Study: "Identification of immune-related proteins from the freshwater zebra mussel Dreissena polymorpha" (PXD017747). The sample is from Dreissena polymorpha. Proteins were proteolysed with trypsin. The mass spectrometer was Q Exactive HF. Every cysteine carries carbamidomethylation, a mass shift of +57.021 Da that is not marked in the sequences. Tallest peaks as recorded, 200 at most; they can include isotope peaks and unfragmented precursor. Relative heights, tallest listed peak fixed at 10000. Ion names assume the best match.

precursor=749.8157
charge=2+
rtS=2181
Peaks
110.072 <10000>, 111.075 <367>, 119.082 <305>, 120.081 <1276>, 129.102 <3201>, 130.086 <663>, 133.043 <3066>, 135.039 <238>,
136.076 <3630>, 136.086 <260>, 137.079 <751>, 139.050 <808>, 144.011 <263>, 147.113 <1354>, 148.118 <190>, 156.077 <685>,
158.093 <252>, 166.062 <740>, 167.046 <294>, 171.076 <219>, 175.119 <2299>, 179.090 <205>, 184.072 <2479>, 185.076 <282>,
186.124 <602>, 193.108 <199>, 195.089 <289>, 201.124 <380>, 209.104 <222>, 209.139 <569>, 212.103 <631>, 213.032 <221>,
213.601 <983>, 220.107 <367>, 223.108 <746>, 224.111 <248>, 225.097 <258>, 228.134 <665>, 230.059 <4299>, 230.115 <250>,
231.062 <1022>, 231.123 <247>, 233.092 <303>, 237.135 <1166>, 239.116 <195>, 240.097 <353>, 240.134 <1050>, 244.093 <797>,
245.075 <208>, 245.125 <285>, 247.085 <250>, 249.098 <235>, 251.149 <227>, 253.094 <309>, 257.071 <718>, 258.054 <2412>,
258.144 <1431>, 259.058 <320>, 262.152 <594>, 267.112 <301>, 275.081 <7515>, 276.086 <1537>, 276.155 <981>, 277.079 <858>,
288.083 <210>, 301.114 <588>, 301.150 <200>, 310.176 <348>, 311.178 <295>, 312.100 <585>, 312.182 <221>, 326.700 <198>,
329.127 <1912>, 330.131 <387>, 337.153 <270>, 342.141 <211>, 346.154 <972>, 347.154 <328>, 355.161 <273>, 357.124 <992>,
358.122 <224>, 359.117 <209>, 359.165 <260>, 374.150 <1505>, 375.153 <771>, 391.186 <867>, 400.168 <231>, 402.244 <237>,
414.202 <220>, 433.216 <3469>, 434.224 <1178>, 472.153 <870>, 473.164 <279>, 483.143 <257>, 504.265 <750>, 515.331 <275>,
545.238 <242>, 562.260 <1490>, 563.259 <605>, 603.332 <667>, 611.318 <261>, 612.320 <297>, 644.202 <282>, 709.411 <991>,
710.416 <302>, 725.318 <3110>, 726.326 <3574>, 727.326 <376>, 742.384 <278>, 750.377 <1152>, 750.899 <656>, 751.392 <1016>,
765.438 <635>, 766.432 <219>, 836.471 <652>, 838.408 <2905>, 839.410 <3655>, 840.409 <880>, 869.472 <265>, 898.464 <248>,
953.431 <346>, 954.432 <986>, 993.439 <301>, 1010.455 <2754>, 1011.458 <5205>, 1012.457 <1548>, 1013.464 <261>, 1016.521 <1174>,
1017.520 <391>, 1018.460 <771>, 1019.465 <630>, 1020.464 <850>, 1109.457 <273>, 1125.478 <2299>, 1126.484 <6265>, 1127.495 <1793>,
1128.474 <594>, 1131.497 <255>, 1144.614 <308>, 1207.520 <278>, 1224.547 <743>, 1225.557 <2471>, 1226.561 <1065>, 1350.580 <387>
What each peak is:
m/z 175.12: y1 +R
m/z 262.15: y2 +S
m/z 433.22: y4 +GN
m/z 562.26: y5 +E
m/z 725.32: y6 +Y
m/z 838.41: y7 +I
m/z 953.43: y8 +D
m/z 1010.46: y9 +G
m/z 1125.48: y10 +D
m/z 1224.55: y11 +V
m/z 275.08: b2 +CN
m/z 374.15: b3 +V
m/z 158.09: y1-NH3
m/z 245.13: y2-NH3
m/z 359.17: y3-NH3
m/z 545.24: y5-NH3
m/z 993.44: y9-NH3
m/z 1207.52: y11-NH3
m/z 257.07: b2-H2O
m/z 258.05: b2-NH3
m/z 357.12: b3-NH3
m/z 472.15: b4-NH3
m/z 644.20: b6-NH3
m/z 133.04: a1
m/z 247.09: a2
m/z 346.15: a3
m/z 288.08: int DGD
m/z 301.11: int EGN
m/z 136.08: immonium Y
m/z 137.08: immonium Y isotope
m/z 259.06: b2-NH3 isotope
m/z 276.09: b2 isotope
m/z 347.15: a3 isotope
m/z 375.15: b3 isotope
m/z 434.22: y4 isotope
m/z 563.26: y5 isotope
Putative peptide: CNVDGDIYEGNSR
Match confidence: 0.99
Modified residues: only the fixed ones; Chemical formula: C59H91N19O25S; Calculated mass: 1497.6154 Da; Precursor mass error: +1.0 ppm; Intensity explained: 35%; Bonds covered: 10 of 12; Source protein: Uncharacterized protein (DPMN_031324, A0A9D4RH80); Location: 2352-2364; Species: Dreissena polymorpha; Measured neutral mass: 1497.617 Da; Residues the ladder does not order: C1-N2, G10-N11